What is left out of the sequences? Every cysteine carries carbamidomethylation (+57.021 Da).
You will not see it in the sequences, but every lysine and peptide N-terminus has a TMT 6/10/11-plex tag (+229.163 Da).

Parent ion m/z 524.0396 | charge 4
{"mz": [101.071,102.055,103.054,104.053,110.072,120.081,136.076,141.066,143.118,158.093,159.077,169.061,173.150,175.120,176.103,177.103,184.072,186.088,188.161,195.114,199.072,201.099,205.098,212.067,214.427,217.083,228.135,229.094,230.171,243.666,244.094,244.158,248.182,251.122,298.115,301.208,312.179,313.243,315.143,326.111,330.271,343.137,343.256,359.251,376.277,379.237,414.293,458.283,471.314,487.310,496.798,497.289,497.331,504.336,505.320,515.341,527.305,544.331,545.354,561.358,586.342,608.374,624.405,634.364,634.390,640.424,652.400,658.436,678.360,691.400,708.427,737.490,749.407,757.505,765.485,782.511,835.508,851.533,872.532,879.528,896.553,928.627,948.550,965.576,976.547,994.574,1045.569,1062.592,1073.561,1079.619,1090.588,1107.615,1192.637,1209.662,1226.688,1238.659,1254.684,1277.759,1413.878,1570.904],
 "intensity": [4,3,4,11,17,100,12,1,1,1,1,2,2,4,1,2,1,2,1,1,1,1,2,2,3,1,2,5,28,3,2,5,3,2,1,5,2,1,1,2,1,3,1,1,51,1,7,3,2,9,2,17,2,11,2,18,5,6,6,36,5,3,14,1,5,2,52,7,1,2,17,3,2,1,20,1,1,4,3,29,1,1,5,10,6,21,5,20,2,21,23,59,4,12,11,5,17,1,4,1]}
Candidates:
1) AITHLNNNFMFGQK (very strong, 99%)
Modifications: only the fixed ones
Precursor mass error: -0.0 ppm
Intensity explained: 76%
Backbone bonds with an ion: 13 of 13
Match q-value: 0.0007
Protein: Heterogeneous nuclear ribonucleoprotein L (HNRNPL, P14866)
Location: 435-448
Organism: Homo sapiens
Measured neutral mass: 2092.129 Da
Order not fixed by the main ion series: none
Marked peaks:
376.277	y1 +K
504.336	y2 +Q
561.358	y3 +G
708.427	y4 +F
301.208	b1 +A
414.293	b2 +I
515.341	b3 +T
652.400	b4 +H
765.485	b5 +L
879.528	b6 +N
497.289	b7²⁺ +N
1107.615	b8 +N
1254.684	b9 +F
359.251	y1-NH3
487.310	y2-NH3
244.158	y2-NH3²⁺
544.331	y3-NH3
691.400	y4-NH3
497.331	b3-H2O
634.390	b4-H2O
976.547	b7-NH3
1090.588	b8-NH3
624.405	a4
737.490	a5
851.533	a6
1079.619	a8
1226.688	a9
158.093	internal GQ-CO
177.103	internal FG-CO
186.088	internal GQ
201.099	internal NN-CO
205.098	internal FG
228.135	internal LN
229.094	internal NN
343.137	internal NNN
101.071	imm(Q)
104.053	imm(M)
110.072	imm(H)
120.081	imm(F)
230.171	intact tag

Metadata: Sample species: Homo sapiens. Digestion protease: trypsin. MS used: Q Exactive HF-X. Processing: isotope clusters collapsed and converted to charge 1; other peaks left as measured.